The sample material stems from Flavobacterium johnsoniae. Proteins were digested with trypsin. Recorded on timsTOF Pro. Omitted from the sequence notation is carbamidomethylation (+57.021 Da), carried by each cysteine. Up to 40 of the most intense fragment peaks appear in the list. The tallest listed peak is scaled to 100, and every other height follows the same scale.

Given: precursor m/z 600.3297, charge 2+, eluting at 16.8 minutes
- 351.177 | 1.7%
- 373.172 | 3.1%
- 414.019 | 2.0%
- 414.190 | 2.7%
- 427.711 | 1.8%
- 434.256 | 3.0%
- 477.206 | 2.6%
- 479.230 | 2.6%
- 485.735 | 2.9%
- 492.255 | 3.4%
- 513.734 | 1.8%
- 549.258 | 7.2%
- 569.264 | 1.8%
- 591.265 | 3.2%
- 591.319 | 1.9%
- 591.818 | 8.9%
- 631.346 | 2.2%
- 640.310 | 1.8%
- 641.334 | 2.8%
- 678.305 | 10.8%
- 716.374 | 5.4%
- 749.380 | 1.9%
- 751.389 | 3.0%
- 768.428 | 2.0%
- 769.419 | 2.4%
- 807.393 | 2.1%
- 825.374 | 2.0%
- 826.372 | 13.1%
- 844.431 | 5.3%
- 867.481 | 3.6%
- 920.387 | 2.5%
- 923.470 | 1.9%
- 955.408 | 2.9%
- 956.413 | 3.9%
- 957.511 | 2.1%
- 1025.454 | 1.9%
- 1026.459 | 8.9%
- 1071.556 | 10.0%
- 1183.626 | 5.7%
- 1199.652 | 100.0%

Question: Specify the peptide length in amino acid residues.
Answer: 10 amino acid residues.

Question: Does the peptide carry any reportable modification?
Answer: The answer is no.

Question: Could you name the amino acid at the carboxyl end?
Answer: Lysine (K).

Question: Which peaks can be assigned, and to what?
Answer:
| m/z | ion |
|---|---|
| 716.374 | y6 |
| 844.431 | y7 +Q |
| 957.511 | y8 +I |
| 1071.556 | y9 +N |
| 631.346 | b5 |
| 867.481 | b7 +HV |
| 751.389 | b6-17 |
| 591.319 | p-18^2+ |
| 591.818 | p-17^2+ |
| 1199.652 | p |

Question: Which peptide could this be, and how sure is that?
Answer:
1. KNIQFHVGEK, probability 99%
Looks chimeric with: TAAEFEAESSR (2+, m/z 599.27): b4 373.172, y5 549.258, y6 678.305, y7 825.374, y9 1025.454